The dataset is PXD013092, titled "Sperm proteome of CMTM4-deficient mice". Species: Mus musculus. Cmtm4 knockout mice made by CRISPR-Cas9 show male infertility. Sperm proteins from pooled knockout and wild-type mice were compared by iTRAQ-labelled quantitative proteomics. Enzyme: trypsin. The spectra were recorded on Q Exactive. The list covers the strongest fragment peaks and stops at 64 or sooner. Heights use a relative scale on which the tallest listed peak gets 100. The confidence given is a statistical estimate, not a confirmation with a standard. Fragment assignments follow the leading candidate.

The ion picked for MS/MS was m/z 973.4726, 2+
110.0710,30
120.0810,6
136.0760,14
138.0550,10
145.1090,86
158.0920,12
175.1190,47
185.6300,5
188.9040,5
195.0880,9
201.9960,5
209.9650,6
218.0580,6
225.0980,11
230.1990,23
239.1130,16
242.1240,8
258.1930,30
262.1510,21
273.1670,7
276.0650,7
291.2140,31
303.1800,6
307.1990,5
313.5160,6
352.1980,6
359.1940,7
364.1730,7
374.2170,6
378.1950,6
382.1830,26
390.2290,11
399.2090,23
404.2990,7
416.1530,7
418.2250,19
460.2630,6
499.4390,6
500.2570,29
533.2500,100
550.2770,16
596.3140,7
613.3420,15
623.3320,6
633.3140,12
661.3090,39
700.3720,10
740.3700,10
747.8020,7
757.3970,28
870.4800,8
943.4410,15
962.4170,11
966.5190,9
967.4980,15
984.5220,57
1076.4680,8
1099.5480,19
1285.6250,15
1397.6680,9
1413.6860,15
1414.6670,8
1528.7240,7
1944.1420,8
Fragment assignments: y1 175.12; y2 262.15; y3 399.21; y4 500.26; y5 613.34; y6 700.37; y7 757.40; y8 870.48; y9 984.52; y10 1099.55; y10++ 550.28; y11 1285.63; y12 1413.69; y13 1528.72; b1 258.19; b2 418.23; b3 533.25; b4 661.31; b6 962.42; b7 1076.47; y1-NH3 158.09; y3-NH3 382.18; y5-NH3 596.31; y7-NH3 740.37; y9-H2O 966.52; y9-NH3 967.50; a1 230.20; a2 390.23; a4 633.31; int HS 225.10; int TH 239.11; int C(cam)D 276.07; int LTH 352.20; int GSLT 359.19; int WDN 416.15; immonium H 110.07; whole tag 145.11
Sequence: (itraq4)-IC(cam)DQWDNLGSLTHSR [almost certain]
Modifications: an iTRAQ 4-plex tag on the N-terminus and carbamidomethylation on C2; Calculated monoisotopic mass: 1944.9234 Da; Error: +3.7 ppm; Matched intensity: 79%; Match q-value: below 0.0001; Source protein: Alpha-actinin-4 (Actn4, P57780); Organism: Mus musculus; Measured neutral mass: 1944.931 Da; Order taken from the database: none